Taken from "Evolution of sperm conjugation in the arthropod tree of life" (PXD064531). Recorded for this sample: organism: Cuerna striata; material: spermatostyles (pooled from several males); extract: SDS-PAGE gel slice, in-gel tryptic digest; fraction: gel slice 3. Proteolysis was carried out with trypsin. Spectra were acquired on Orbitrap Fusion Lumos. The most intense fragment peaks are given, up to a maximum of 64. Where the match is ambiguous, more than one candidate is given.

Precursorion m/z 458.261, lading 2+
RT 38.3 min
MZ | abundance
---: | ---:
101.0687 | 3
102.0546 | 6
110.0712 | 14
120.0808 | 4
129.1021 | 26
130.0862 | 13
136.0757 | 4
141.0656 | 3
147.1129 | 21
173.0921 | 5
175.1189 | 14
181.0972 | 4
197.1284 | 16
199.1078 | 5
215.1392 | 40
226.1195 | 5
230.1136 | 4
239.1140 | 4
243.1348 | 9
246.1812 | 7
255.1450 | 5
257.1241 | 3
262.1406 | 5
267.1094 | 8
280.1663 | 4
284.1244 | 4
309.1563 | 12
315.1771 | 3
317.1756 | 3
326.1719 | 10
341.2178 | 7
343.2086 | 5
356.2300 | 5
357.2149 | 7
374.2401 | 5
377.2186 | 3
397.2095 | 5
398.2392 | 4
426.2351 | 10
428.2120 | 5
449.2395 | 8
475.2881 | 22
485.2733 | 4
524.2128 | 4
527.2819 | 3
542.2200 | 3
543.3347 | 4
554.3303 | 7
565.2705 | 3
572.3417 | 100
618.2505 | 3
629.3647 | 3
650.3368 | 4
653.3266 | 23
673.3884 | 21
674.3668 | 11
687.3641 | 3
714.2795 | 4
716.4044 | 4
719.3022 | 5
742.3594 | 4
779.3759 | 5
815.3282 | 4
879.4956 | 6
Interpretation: ELTPTQVK (0.99)
Mods: none
Elemental formula: C40H70N10O14
Monoisotopic mass: 914.5073 Da
Intensity explained: 57%
Bond coverage: 6 of 7
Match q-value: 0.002
Residues whose order the peaks leave open: E1-L2
Ion assignments: 102.0546 is a1, 129.1021 is y1-H2O, 130.0862 is y1-NH3, 147.1129 is y1, 181.0972 is int(TP-H2O), 199.1078 is int(TP), 215.1392 is a2, 230.1136 is int(TQ), 243.1348 is b2, 246.1812 is y2, 326.1719 is b3-H2O, 356.2300 is y3-H2O, 357.2149 is y3-NH3, 374.2401 is y3, 426.2351 is int(PTQV), 428.2120 is int(TPTQ), 475.2881 is y4, 554.3303 is y5-H2O, 572.3417 is y5, 673.3884 is y6